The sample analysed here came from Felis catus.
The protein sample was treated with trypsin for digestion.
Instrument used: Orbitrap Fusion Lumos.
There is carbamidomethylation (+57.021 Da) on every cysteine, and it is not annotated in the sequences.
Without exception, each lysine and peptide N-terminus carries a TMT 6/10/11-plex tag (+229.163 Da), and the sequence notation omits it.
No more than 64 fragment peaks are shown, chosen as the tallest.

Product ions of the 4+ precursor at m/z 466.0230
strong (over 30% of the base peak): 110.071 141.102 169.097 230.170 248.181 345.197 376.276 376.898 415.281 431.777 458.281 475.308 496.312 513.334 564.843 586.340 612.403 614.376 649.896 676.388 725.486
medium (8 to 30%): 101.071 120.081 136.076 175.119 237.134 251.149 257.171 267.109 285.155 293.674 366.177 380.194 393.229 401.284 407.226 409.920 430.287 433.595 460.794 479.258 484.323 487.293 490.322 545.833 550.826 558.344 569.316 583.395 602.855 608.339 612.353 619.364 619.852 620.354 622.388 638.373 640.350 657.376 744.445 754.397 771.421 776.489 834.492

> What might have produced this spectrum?
DLQANVEHLVHK
Posterior probability: 99%

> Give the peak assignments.
Imm-Q = 101.07; Imm-H = 110.07; intact tag = 230.17; internal VH = 237.13; internal HL = 251.15; y2++ = 257.17; internal EH = 267.11; internal ANV = 285.16; b1 = 345.20; internal VEH = 366.18; y1 = 376.28; internal EHL = 380.19; a2 = 430.29; y5++ = 431.78; b2 = 458.28; internal VEHL = 479.26; y6-H2O++ = 487.29; y2-NH3 = 496.31; y2 = 513.33; y7++ = 545.83; a3 = 558.34; b3-NH3 = 569.32; b3 = 586.34; y8++ = 602.86; y3 = 612.40; y9++ = 638.37; b4-NH3 = 640.35; b4 = 657.38; y4 = 725.49; b5-NH3 = 754.40; b5 = 771.42

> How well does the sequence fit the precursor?
Theoretical m/z 466.0229; mass error +0.3 ppm.

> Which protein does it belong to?
ATP-dependent 6-phosphofructokinase (PFKM, A0ABI8AH60), residues 683 to 694.

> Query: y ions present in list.
y1, y2, y3, y4, y5, y7, y8 and y9.